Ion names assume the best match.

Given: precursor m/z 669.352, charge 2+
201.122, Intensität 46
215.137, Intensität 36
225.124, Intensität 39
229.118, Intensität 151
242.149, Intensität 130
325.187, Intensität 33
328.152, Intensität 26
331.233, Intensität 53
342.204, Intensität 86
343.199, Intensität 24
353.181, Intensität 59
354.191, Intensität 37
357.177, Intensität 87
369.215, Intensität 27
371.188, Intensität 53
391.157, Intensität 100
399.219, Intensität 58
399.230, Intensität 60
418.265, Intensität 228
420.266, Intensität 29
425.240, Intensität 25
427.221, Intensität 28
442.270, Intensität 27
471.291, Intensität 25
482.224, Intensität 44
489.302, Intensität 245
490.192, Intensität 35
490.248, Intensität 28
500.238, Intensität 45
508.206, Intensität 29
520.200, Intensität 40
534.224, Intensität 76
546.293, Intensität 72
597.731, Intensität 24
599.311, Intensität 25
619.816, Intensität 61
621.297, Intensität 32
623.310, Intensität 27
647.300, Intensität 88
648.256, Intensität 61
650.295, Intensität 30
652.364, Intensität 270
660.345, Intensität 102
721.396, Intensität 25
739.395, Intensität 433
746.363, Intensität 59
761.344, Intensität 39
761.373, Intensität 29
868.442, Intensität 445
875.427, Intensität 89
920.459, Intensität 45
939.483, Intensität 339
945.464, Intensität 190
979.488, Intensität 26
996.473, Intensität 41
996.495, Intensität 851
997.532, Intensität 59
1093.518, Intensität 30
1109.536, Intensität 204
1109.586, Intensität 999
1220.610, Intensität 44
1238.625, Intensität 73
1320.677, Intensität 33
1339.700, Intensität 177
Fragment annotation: {"1109.586": "y11", "996.495": "y10", "868.442": "y8", "739.395": "y7", "939.483": "y9", "652.364": "y6", "489.302": "y5", "418.265": "y4", "229.118": "b2", "242.149": "int(LGA)", "660.345": "parent-H2O 2+", "342.204": "b3", "1238.625": "y12", "546.293": "y11-H2O 2+", "619.816": "y12 2+", "399.219": "b4", "331.233": "y3", "201.122": "a2", "1220.610": "y12-H2O", "490.248": "y10-NH3 2+", "599.311": "b6", "471.291": "y5-H2O", "721.396": "y7-H2O", "343.199": "int(ASIA)"}
Suggested sequence: VELGAESYASIAK - very strong
PTMs: none
Molecular formula: C59H96N14O21
Matched intensity: 68%
Bonds covered: 10 of 12
Neutral mass: 1336.689 Da
Residues whose order the peaks leave open: I11-K13

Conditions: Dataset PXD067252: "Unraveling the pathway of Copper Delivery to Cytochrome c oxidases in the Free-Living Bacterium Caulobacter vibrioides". Species sampled: Caulobacter vibrioides NA1000. Sample details: strain: NA1000; material: whole cells. For digestion, trypsin was used. Tandem mass spectra were obtained on timsTOF Pro.